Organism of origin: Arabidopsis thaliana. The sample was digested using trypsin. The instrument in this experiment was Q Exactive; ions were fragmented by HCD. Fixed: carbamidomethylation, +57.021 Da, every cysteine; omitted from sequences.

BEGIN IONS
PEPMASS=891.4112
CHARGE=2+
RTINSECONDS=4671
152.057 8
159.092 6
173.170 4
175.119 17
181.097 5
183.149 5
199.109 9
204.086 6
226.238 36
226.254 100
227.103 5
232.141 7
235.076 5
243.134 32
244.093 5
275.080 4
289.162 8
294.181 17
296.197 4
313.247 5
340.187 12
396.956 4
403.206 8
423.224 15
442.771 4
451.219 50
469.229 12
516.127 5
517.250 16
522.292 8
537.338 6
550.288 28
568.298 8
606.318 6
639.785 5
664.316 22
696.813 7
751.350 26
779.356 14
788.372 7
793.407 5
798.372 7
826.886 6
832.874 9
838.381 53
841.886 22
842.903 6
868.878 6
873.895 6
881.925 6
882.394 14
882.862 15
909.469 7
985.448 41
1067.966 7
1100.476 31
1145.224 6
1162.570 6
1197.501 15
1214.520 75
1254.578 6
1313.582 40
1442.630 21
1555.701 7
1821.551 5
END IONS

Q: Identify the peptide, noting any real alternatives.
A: EPLEVNDFSSFNNNR
Confidence: 0.99

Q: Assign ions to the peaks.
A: y1 (175.119), a2 (199.109), b2 (227.103), int(LE) (243.134), y2 (289.162), b3 (340.187), y3 (403.206), b4-18 (451.219), b4 (469.229), y4 (517.250), b5-18 (550.288), b5 (568.298), y5 (664.316), y6 (751.350), b7-18 (779.356), y14^2+ (826.886), y7 (838.381), y8 (985.448), y9 (1100.476), y10-17 (1197.501), y10 (1214.520), y11 (1313.582), y12 (1442.630), y13 (1555.701)